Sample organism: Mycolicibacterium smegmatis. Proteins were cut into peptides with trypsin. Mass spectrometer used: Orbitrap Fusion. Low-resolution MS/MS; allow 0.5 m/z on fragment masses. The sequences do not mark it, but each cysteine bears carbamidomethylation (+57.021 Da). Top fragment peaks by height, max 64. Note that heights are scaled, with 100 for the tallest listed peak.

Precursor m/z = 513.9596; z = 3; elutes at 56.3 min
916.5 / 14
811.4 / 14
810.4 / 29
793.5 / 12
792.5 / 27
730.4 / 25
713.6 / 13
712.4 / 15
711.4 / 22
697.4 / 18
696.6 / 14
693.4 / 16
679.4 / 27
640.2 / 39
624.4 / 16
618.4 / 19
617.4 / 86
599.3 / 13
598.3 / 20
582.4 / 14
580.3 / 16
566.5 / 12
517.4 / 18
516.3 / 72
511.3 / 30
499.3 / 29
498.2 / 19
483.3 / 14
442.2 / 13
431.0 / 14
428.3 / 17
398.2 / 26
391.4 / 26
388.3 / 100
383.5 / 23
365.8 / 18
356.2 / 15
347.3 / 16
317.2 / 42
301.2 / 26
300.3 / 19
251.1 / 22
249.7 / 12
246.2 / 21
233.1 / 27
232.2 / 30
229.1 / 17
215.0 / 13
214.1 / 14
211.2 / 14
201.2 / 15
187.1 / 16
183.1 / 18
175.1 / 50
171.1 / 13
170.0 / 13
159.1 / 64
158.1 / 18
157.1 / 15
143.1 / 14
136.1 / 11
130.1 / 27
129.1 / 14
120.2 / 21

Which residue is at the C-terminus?
R (arginine).

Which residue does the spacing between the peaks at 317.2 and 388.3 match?
The separation is 71.1, consistent with alanine (A) at residue mass 71.0.

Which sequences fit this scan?
LPYHLSVLTQAAAR, probability 0.99

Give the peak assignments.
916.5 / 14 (y9)
811.4 / 14 (b7+i)
810.4 / 29 (b7)
793.5 / 12 (b7-H2O+i)
792.5 / 27 (b7-H2O)
730.4 / 25 (y7)
713.6 / 13 (n/a)
712.4 / 15 (n/a)
711.4 / 22 (b6)
697.4 / 18 (n/a)
696.6 / 14 (n/a)
693.4 / 16 (b6-H2O)
679.4 / 27 (n/a)
640.2 / 39 (n/a)
624.4 / 16 (b5)
618.4 / 19 (y6+i)
617.4 / 86 (y6)
599.3 / 13 (n/a)
598.3 / 20 (n/a)
582.4 / 14 (n/a)
580.3 / 16 (n/a)
566.5 / 12 (n/a)
517.4 / 18 (y5+i)
516.3 / 72 (y5)
511.3 / 30 (b4)
499.3 / 29 (y5-NH3)
498.2 / 19 (y5-H2O)
483.3 / 14 (a4)
442.2 / 13 (n/a)
431.0 / 14 (n/a)
428.3 / 17 (n/a)
398.2 / 26 (n/a)
391.4 / 26 (n/a)
388.3 / 100 (y4)
383.5 / 23 (n/a)
365.8 / 18 (y7²⁺)
356.2 / 15 (b3-H2O or b6²⁺)
347.3 / 16 (n/a)
317.2 / 42 (y3)
301.2 / 26 (n/a)
300.3 / 19 (n/a)
251.1 / 22 (n/a)
249.7 / 12 (n/a)
246.2 / 21 (y2)
233.1 / 27 (n/a)
232.2 / 30 (n/a)
229.1 / 17 (n/a)
215.0 / 13 (n/a)
214.1 / 14 (n/a)
211.2 / 14 (b2)
201.2 / 15 (n/a)
187.1 / 16 (n/a)
183.1 / 18 (n/a)
175.1 / 50 (y1)
171.1 / 13 (n/a)
170.0 / 13 (n/a)
159.1 / 64 (y3²⁺)
158.1 / 18 (n/a)
157.1 / 15 (y1-H2O)
143.1 / 14 (n/a)
136.1 / 11 (immonium Y)
130.1 / 27 (n/a)
129.1 / 14 (n/a)
120.2 / 21 (n/a)

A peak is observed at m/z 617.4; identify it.
Peak m/z 617.4 -> y6: the last 6 residues (TQAAAR), charge 1+.